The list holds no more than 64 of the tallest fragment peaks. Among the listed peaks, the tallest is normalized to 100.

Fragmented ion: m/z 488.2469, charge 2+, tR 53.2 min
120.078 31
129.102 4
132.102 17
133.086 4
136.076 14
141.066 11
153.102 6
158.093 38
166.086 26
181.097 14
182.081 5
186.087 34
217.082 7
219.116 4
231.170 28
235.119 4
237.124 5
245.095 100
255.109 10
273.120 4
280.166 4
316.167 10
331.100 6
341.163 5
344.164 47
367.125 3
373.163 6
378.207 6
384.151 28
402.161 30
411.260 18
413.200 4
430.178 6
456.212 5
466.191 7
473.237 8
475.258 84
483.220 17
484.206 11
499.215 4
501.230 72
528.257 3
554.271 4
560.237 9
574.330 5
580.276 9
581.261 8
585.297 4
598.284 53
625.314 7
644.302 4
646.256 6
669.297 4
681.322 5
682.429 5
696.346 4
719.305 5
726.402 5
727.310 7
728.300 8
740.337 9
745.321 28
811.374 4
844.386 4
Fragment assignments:
* 132.102 = y(1) +L
* 231.170 = y(2) +V
* 378.207 = y(3) +M[Oxidation]
* 475.258 = y(4) +P
* 574.330 = y(5) +V
* 186.087 = b(2) +NA
* 273.120 = b(3) +S
* 402.161 = b(4) +E
* 501.230 = b(5) +V
* 598.284 = b(6) +P
* 745.321 = b(7) +M[Oxidation]
* 844.386 = b(8) +V
* 411.260 = y(4)-CH4SO
* 726.402 = y(7)-CH4SO
* 255.109 = b(3)-H2O
* 384.151 = b(4)-H2O
* 483.220 = b(5)-H2O
* 484.206 = b(5)-NH3
* 580.276 = b(6)-H2O
* 581.261 = b(6)-NH3
* 681.322 = b(7)-CH4SO
* 727.310 = b(7)-H2O
* 158.093 = a(2)
* 473.237 = a(5)
* 217.082 = int(SE)
* 245.095 = int(PM[Oxidation])
* 344.164 = int(VPM[Oxidation])
* 413.200 = int(SEVP)
Peptide call: NASEVPM[Oxidation]VL
Conf.: confident
Molecular formula: C41H70N10O15S | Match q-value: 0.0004 | Species: Homo sapiens | Neutral mass: 974.479 Da | Order taken from the database: N1-A2

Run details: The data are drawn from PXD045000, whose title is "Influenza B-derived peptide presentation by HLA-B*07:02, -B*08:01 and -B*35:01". Species: Homo sapiens. Conditions of this sample: strain: C1R.B*35:01; material: B-lymphoblastoid cells; genotype: transfected with HLA-B*35:01; treatment: uninfected; extract: HLA class I peptides immunopurified with W6/32 antibody; fraction: pool 2. The analysis was done without digesting the sample with a protease. The instrument in this experiment was Q Exactive.